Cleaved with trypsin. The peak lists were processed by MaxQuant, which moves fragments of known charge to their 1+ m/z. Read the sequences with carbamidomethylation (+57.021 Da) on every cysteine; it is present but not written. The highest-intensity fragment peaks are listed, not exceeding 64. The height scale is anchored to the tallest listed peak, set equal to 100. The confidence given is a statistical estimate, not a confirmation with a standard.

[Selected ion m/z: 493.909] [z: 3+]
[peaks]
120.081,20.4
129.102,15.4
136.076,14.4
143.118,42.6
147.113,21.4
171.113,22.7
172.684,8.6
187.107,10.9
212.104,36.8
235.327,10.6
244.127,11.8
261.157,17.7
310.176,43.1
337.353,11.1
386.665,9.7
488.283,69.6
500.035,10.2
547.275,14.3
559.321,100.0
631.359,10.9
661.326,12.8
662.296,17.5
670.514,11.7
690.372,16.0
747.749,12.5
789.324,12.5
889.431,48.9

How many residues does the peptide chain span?
Residues: 14.

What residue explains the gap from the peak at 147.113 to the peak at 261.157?
Peak-to-peak difference 114.044; matches asparagine (N), residue mass 114.043.

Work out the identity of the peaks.
120.08 = immonium F, 129.10 = y1-H2O, 143.12 = a2, 147.11 = y1, 171.11 = b2, 244.13 = y2-NH3, 261.16 = y2, 488.28 = y5, 559.32 = y6, 661.33 = b6

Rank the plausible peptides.
AVIDFDEMAGGLNK (prob. 0.99)

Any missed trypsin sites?
None present.

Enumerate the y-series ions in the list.
y1, y2, y5 and y6.

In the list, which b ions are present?
b2 and b6.

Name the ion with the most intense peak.
m/z 559.321 = y6; the last 6 residues (AGGLNK), charge 1+.